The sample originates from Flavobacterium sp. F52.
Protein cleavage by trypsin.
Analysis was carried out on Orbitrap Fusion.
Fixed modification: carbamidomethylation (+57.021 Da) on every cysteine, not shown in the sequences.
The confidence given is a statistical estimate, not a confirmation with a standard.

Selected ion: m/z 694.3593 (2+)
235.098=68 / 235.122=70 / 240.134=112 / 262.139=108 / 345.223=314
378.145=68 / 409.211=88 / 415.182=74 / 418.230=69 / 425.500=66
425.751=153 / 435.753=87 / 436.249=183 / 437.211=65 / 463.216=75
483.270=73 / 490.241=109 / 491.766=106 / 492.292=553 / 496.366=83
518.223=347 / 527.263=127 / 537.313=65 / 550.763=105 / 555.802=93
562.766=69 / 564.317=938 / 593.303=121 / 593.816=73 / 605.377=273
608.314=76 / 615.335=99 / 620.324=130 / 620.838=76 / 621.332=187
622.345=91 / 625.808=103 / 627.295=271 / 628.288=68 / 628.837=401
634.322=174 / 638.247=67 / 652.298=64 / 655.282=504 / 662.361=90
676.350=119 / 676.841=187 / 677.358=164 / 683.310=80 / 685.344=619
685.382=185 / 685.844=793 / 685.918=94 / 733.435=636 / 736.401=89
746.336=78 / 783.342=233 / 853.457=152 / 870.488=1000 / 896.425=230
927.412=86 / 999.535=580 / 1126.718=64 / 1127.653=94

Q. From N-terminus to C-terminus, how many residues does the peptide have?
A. Number of residues: 11.

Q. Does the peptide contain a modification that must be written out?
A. Nope.

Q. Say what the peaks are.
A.
| m/z | ion |
|---|---|
| 345.223 | y3 |
| 492.292 | y4 |
| 605.377 | y5 |
| 733.435 | y6 |
| 870.488 | y7 |
| 435.753 | y7²⁺ |
| 999.535 | y8 |
| 564.317 | y9²⁺ |
| 628.837 | y10²⁺ |
| 518.223 | b4 |
| 655.282 | b5 |
| 783.342 | b6 |
| 896.425 | b7 |
| 550.763 | b9²⁺ |
| 853.457 | y7-NH3 |
| 491.766 | y8-NH3²⁺ |
| 555.802 | y9-NH3²⁺ |
| 620.324 | y10-NH3²⁺ |
| 685.344 | parent-H2O²⁺ |
| 685.844 | parent-NH3²⁺ |

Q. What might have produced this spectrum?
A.
  MEKEHQIFGIR (very strong)

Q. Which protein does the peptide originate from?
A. TrmH family tRNA/rRNA methyltransferase (BB050_02109, A0AAC9D093, Flavobacterium anhuiense), residues 14 to 24; number of other genes with the same peptide: 2.

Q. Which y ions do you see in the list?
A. y3, y4, y5, y6, y7, y8, y9 and y10.

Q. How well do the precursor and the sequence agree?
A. We calculate m/z 694.3612, so the error is -2.7 ppm.

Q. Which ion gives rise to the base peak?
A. The annotation at m/z 870.488 is y7, which stands for the last 7 residues (HQIFGIR), charge 1+.